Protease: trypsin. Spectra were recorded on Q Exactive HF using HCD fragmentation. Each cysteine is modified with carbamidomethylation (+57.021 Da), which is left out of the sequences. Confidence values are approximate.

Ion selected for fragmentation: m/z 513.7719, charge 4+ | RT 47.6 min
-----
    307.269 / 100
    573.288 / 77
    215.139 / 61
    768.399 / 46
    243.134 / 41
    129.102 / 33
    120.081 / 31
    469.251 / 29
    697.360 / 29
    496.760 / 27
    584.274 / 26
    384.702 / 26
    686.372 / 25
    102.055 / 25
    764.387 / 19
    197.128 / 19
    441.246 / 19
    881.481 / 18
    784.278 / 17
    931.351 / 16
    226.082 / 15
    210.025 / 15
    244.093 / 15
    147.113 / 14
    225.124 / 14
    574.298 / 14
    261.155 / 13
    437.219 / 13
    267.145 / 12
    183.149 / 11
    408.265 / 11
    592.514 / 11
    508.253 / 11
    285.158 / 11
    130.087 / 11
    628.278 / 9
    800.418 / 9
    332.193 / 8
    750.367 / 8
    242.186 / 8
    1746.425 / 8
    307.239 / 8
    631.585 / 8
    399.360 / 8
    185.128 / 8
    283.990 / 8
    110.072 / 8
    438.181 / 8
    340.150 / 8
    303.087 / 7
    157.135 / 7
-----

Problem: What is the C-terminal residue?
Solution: Lysine, symbol K.

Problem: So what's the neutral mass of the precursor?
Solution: Applying (m/z − 1.00728) × 4 yields 2051.058 Da.

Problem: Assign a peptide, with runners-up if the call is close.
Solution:
#1 KLESDINELEIALDHANK | 99%

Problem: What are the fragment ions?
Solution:
147.113: y1
261.155: y2
332.193: y3
469.251: y4
584.274: y5
697.360: y6
768.399: y7
384.702: y7²⁺
881.481: y8
441.246: y8²⁺
242.186: b2
573.288: b5
686.372: b6
800.418: b7
574.298: b15³⁺
129.102: y1-H2O
130.087: y1-NH3
496.760: y9-H2O²⁺
157.135: int. IA-CO
185.128: int. IA
215.139: int. LE-CO
225.124: int. LE-H2O
226.082: int. NE-H2O
243.134: int. LE
244.093: int. NE
102.055: immonium E
110.072: immonium H